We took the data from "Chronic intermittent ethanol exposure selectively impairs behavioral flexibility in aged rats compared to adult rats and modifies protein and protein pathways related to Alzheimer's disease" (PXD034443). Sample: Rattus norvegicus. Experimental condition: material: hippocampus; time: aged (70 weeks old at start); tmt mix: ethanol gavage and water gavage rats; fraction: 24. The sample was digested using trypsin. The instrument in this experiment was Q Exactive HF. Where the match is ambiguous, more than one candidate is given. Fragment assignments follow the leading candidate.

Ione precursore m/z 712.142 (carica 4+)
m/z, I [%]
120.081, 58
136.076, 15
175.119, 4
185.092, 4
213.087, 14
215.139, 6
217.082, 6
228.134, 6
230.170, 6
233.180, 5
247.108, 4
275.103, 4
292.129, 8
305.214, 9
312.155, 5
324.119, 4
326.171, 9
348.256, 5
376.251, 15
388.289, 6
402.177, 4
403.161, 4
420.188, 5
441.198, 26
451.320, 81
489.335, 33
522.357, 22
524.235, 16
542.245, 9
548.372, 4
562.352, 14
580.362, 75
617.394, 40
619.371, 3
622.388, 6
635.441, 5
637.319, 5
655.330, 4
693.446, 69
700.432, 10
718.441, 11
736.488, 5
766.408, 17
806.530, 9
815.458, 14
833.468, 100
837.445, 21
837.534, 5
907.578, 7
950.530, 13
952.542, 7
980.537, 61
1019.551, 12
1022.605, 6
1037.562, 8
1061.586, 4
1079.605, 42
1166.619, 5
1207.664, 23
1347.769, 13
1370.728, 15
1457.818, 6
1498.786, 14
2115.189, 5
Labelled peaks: 451.320: y1 | 580.362: y2 | 693.446: y3 | 806.530: y4 | 907.578: y5 | 1022.605: y6 | 1347.769: y9 | 376.251: b1 | 489.335: b2 | 617.394: b3 | 718.441: b4 | 833.468: b5 | 980.537: b6 | 1079.605: b7 | 1207.664: b8 | 1370.728: b9 | 1498.786: b10 | 562.352: y2-H2O | 1457.818: y10-H2O | 700.432: b4-H2O | 815.458: b5-H2O | 1061.586: b7-H2O | 348.256: a1 | 952.542: a6 | 185.092: internal-PD-CO | 213.087: internal-PD | 215.139: internal-TI | 217.082: internal-TD | 228.134: internal-VQ | 292.129: internal-QY | 326.171: internal-PDL | 420.188: internal-QYQ | 441.198: internal-PDLN(deam) | 542.245: internal-PDLN(deam)T | 655.330: internal-PDLN(deam)TI | 120.081: imm F | 136.076: imm Y | 305.214: tag ion
Top candidate: (tmtpro)-AIQTDFVQYQPDLN(deam)TILEK(tmtpro) - 99%
Mods: a TMTpro tag on the N-terminus, deamidation on N14 and a TMTpro tag on K19; Calculated monoisotopic mass: 2844.5406 Da; Bonds covered: 16 of 18; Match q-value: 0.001; Protein match: Syntaphilin (Snph, B5DF41); Location: 313-331; Organism: Rattus norvegicus; Order taken from the database: P11-L13